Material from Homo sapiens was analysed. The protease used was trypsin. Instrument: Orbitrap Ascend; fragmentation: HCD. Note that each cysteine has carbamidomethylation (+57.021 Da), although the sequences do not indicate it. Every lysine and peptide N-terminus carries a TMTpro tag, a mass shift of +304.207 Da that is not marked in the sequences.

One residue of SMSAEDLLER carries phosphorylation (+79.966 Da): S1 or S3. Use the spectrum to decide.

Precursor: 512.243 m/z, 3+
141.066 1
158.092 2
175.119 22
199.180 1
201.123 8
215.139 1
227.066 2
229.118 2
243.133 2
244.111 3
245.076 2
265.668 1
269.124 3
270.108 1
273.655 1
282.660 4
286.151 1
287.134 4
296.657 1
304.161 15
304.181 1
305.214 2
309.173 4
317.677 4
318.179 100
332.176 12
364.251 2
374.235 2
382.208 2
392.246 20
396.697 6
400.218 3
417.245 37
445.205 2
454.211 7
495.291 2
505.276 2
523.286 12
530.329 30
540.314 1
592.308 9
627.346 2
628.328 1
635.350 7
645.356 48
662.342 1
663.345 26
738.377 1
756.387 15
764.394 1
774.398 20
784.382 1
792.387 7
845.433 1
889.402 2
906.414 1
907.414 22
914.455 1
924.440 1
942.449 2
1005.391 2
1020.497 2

The position is S3, as in SMS(ph)AEDLLER. Modification at S3 explains b1 at 392.246 and b2 at 523.286; modification at S1 does not.

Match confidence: very high, 98%
Peak assignments:
| m/z | ion |
|---|---|
| 645.356 | y5 |
| 417.245 | y3 |
| 530.329 | y4 |
| 663.345 | b4-H3PO4 |
| 175.119 | y1 |
| 907.414 | b6-H3PO4 |
| 774.398 | y6 |
| 392.246 | b1 |
| 304.161 | y2 |
| 756.387 | y6-H2O |
| 523.286 | b2 |
| 592.308 | b3-H3PO4 |
| 201.123 | int DL-CO |
| 792.387 | b5-H3PO4 |
| 287.134 | y2-NH3 |
| 400.218 | y3-NH3 |
| 627.346 | y5-H2O |
| 158.092 | y1-NH3 |
| 305.214 | cleaved tag |
| 1020.497 | b7-H3PO4 |
| 495.291 | a2 |
| 245.076 | int ED |
| 243.133 | int LE |
| 229.118 | int DL |
| 1005.391 | b6 |
| 227.066 | int ED-H2O |
| 505.276 | b2-H2O |
| 364.251 | a1 |
| 914.455 | y8-H3PO4 |
| 845.433 | y7 |
| 215.139 | int LE-CO |
| 628.328 | y5-NH3 |
| 286.151 | y2-H2O |
| 265.668 | y4^2+ |